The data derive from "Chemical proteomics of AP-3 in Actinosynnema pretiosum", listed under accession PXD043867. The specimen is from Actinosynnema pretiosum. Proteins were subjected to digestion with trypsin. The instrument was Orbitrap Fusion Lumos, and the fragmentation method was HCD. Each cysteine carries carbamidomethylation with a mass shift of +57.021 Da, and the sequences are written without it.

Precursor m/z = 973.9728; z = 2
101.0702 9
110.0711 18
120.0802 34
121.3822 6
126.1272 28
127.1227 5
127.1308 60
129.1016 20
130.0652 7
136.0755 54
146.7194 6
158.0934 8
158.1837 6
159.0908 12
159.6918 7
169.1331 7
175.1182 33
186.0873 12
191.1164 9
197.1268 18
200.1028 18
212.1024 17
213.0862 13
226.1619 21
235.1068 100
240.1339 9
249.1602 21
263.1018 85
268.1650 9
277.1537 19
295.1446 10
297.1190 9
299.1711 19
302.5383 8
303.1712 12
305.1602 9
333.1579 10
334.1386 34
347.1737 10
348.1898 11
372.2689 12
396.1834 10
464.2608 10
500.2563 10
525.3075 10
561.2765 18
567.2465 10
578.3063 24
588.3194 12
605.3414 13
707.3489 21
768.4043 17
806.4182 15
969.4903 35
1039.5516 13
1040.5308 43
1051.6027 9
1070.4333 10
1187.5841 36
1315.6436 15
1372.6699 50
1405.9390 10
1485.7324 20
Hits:
#1 DFAQLGQFAYVENAAFR [99%]
Modifications: none
Monoisotopic mass: 1945.9323 Da
Matched intensity: 59%
Backbone bonds with an ion: 13 of 16
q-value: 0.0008
Source protein: Threonylcarbamoyl-AMP synthase (KCV87_30495, A0AA45R3E1)
Residues: 71-87
Precursor neutral mass: 1945.931 Da
Ions assigned: 235.11 [a2], 263.10 [b2], 136.08 [imm Y], 1372.67 [y12], 1040.53 [y9], 1187.58 [y10], 969.49 [y8], 120.08 [imm F], 334.14 [b3], 175.12 [y1], 578.31 [y5], 707.35 [y6], 1485.73 [y13], 299.17 [internal-QLG], 200.10 [internal-AQ], 561.28 [y5-17], 1315.64 [y11], 806.42 [y7], 186.09 [internal-GQ], 347.17 [internal-FAQ], 333.16 [internal-GQF], 464.26 [y4], 101.07 [imm Q], 305.16 [y2-17], 158.09 [y1-17]